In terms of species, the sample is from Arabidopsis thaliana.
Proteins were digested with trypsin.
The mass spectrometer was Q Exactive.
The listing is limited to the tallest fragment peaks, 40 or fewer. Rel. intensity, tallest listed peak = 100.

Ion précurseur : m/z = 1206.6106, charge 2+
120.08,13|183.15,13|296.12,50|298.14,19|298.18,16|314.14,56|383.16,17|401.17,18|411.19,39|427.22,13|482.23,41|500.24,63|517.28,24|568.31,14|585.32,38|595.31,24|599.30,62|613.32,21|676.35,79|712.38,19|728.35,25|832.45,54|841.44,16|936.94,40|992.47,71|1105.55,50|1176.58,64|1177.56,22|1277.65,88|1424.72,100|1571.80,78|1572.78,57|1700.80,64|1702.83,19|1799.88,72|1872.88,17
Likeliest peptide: LPSESVVEFFTALC(cam)GVSAEELK
Estimated probability: 99%
Modifications: carbamidomethylation on C14
Precursor error: +5.6 ppm
Fragment ions: 120.08 is imm F; 183.15 is a2; 296.12 is PSE-H2O internal; 298.18 is b3; 314.14 is PSE internal; 401.17 is PSES internal; 427.22 is b4; 500.24 is PSESV internal; 585.32 is a6; 595.31 is b6-H2O; 599.30 is PSESVV internal; 613.32 is b6; 676.35 is y6; 712.38 is b7; 832.45 is y8; 841.44 is b8; 992.47 is y9; 1105.55 is y10; 1176.58 is y11; 1277.65 is y12; 1424.72 is y13; 1571.80 is y14; 1700.80 is y15; 1799.88 is y16